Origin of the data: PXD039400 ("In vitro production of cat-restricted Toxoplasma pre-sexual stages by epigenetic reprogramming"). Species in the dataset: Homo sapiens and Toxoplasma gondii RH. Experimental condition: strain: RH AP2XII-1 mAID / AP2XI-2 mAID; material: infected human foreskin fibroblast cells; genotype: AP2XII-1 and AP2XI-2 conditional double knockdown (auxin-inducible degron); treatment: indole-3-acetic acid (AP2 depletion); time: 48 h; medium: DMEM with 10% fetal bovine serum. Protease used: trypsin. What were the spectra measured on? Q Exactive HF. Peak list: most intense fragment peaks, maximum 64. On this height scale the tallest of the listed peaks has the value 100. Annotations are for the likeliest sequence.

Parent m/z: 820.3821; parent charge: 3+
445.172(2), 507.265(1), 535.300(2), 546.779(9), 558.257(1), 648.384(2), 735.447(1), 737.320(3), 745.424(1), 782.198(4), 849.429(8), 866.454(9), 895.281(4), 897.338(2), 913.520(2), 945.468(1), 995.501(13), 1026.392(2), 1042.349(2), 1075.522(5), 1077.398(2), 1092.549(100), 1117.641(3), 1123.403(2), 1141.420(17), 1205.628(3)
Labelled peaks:
535.30  y4
648.38  y5 +L
866.45  y6 +W[+31.9898]
995.50  y7 +E
1092.55  y8 +P
546.78  y8++
1205.63  y9 +I
507.27  b4
737.32  b6 +DD
1026.39  b8 +C[+57.0215]E
1141.42  b9 +D
849.43  y6-NH3
1075.52  y8-NH3
1123.40  b9-H2O
445.17  PEW[+31.9898] internal
558.26  IPEW[+31.9898] internal
Interpretation: VFIM[+15.9949]DDC[+57.0215]EDLIPEW[+31.9898]LNFVR
Estimated probability: 0.90
Lower-ranked matches: none close
PTMs: oxidation on M4, carbamidomethylation on C7 and dioxidation on W14
Molecular formula: C110H163N25O35S2
Bond coverage: 10 of 18
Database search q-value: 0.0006
Protein's organism: Toxoplasma gondii